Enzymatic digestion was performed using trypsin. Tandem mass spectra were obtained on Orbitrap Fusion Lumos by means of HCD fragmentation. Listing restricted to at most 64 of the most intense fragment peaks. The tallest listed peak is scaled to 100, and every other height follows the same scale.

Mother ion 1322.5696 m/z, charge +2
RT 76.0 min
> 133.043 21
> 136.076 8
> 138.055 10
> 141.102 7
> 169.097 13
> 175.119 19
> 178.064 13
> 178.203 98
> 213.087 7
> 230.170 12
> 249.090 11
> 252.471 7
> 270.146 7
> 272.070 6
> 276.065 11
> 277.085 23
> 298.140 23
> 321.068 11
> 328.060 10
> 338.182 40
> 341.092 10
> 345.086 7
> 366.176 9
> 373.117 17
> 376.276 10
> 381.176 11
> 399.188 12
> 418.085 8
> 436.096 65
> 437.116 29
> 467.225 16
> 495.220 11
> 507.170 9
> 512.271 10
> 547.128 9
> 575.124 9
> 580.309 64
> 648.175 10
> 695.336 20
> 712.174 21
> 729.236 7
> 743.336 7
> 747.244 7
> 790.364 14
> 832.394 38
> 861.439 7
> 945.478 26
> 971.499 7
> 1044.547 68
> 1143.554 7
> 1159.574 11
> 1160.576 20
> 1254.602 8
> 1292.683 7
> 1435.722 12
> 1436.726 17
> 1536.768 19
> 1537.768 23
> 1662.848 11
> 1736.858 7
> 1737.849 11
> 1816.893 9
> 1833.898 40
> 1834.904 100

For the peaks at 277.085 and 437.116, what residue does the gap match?
The residue matching the gap of 160.031 is cysteine (C) with carbamidomethylation, residue mass 160.031.

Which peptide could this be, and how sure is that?
M(ox)EC(cam)C(cam)DVPAETLYDVLHDIEYR 99%

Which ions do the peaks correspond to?
- 1044.55: y_8+
- 436.10: int(C(cam)C(cam)D)
- 580.31: y_4+
- 338.18: y_2+
- 1833.90: y_15+
- 832.39: y_6+
- 437.12: b_3+
- 945.48: y_7+
- 277.09: b_2+
- 1537.77: y_12+ isotope
- 298.14: int(PAE)
- 712.17: b_5+
- 133.04: imm(C(cam))
- 695.34: y_5+
- 175.12: y_1+
- 1536.77: y_12+
- 1436.73: y_11+ isotope
- 373.12: b_3-CH4SO+
- 467.23: y_3+
- 169.10: int(PA)
- 399.19: int(PAET)
- 1435.72: y_11+
- 249.09: a_2+
- 321.07: int(C(cam)C(cam))
- 495.22: int(HDIE)
- 276.07: int(C(cam)D)
- 1737.85: y_14+ isotope
- 1159.57: y_9+
- 648.18: b_5-CH4SO+
- 512.27: int(PAETL)
- 366.18: int(LHD)
- 136.08: imm(Y)
- 1736.86: y_14+
- 213.09: b_2-CH4SO+
- 747.24: b_6-CH4SO+
- 141.10: int(PA-CO)

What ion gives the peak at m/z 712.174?
m/z 712.174: b_5+, the first 5 residues (MECCD), charge 1+.

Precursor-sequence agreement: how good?
Calculation gives m/z 1322.5718, hence an error of -1.7 ppm.

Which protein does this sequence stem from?
START domain-containing protein 10 (Stard10, Q9JMD3), residues 72 to 92.

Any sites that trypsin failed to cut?
No, none.